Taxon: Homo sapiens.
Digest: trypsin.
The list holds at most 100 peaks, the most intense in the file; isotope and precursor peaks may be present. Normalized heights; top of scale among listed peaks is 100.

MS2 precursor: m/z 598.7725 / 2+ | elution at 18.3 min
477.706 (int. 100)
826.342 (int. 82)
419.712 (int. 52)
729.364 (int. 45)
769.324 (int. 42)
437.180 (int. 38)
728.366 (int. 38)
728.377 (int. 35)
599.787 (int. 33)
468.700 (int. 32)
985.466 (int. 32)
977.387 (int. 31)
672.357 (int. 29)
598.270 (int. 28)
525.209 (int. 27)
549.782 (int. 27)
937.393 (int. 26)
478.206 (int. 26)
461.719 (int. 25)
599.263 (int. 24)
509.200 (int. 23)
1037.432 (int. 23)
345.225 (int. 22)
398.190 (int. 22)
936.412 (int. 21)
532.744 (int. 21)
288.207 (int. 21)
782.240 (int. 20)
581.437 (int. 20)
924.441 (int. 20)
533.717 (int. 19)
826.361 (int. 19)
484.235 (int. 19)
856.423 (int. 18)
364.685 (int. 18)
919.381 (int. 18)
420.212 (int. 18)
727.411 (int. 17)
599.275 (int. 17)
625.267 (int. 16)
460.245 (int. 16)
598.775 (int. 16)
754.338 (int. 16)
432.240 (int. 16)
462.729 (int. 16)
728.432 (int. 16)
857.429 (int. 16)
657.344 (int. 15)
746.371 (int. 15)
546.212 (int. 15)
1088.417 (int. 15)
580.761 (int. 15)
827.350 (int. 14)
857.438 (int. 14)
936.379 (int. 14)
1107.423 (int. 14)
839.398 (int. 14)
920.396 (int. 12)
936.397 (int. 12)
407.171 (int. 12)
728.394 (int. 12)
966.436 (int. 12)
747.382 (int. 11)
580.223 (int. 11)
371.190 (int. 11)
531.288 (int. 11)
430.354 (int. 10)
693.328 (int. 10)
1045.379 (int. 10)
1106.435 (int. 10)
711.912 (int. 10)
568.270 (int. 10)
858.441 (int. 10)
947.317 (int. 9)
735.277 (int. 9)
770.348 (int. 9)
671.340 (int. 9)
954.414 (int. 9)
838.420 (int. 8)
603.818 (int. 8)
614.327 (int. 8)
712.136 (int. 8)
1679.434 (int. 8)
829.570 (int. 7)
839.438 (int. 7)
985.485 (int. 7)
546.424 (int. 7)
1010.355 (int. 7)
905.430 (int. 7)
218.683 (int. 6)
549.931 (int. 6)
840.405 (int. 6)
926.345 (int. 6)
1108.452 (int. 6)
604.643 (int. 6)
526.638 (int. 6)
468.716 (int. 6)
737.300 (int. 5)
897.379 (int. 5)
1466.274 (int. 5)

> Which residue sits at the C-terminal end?
Arginine, R.

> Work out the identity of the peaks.
y2 +LR 288.207
y3 +G 345.225
y4 +D 460.245
y5 +A 531.288
y7 +GT(+79.97) 769.324
y8 +G 826.342
y9 +Q 954.414
y9(2+) 477.706
b3 +LEQ 371.190
b7 737.300
y6-H3PO4 614.327
y7-H3PO4 671.340
y8-H3PO4 728.366
y8-H3PO4(2+) 364.685
y9-H3PO4 856.423
y9-H2O 936.397
y9-NH3 937.393
y9-H2O(2+) 468.700
y10-H3PO4 985.466
y10-NH3(2+) 533.717
b6-H3PO4 568.270
b8-H3PO4 754.338
b10-H3PO4 924.441
p-H3PO4(2+) 549.782
y9(2+) iso1 478.206
y8 iso1 827.350
y9-H3PO4 iso1 857.429

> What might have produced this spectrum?
LEQGGT(+79.97)ADGLR
Reliability: very strong
Other possibilities: nothing close

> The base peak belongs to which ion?
For m/z 477.706, the assignment is y9(2+): the last 9 residues (QGGTADGLR), charge 2+.